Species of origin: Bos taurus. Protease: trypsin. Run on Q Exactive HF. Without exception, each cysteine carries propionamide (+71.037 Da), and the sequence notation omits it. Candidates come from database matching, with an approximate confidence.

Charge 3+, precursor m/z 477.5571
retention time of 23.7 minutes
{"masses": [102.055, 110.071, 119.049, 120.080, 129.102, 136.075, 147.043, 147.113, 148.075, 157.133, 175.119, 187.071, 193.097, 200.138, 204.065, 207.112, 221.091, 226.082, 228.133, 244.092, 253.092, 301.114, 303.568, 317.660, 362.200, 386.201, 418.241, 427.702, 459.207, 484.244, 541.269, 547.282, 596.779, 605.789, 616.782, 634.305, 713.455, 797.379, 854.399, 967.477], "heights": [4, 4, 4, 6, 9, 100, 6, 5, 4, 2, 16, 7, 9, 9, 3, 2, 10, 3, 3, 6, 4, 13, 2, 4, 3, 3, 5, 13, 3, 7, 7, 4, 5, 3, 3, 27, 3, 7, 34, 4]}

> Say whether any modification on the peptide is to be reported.
No, there is none to report.

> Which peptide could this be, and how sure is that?
YGENIGYSEKDR
Certainty: 0.99
Alternatives: none close

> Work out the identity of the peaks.
102.055  E immonium
136.075  Y immonium
175.119  y1
187.071  GE internal
193.097  a2
200.138  NI-CO internal
221.091  b2
226.082  EN-H2O internal
228.133  NI internal
244.092  EN internal
301.114  GEN internal
317.660  y5²⁺
418.241  y3
427.702  y7²⁺
484.244  y8²⁺
541.269  y9²⁺
547.282  y4
596.779  y10-H2O²⁺
605.789  y10²⁺
797.379  y6
854.399  y7
967.477  y8

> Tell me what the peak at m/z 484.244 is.
m/z 484.244 represents y8²⁺, namely the last 8 residues (IGYSEKDR), charge 2+.

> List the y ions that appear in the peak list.
y1, y3, y4, y5, y6, y7, y8, y9 and y10.

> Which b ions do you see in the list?
b2.